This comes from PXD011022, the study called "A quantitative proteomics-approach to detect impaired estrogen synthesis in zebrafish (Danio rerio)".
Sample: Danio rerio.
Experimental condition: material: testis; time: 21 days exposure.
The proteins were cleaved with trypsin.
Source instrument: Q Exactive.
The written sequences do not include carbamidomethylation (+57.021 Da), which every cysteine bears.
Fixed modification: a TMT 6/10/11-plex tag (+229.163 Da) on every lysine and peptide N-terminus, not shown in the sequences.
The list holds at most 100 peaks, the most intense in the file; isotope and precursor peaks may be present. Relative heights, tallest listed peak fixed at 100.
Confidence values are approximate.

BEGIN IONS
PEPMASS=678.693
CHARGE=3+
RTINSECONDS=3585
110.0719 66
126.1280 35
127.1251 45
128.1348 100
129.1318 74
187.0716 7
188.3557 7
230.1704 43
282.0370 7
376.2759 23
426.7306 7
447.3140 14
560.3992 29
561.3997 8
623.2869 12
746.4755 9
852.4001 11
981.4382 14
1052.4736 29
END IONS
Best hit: DYDTAGEAVHWLAK
Posterior probability: 99%
Molecular formula: C87[13C]8H142N20[15N]2O27 | Calculated monoisotopic mass: 2033.0624 Da | Explained intensity: 96% | Backbone bonds with an ion: 8 of 13 | Precursor neutral mass: 2033.057 Da | Order not fixed by the main ion series: D1-D3, T4-G6, V9-H10
Interpreted peaks:
110.0719	imm H
126.1280	reporter ion
127.1251	reporter ion
128.1348	reporter ion
129.1318	reporter ion
187.0716	int. GE
230.1704	whole tag
376.2759	y1
447.3140	y2
560.3992	y3
561.3997	y3 isotope
623.2869	b3
746.4755	y4
852.4001	b6
981.4382	b7
1052.4736	b8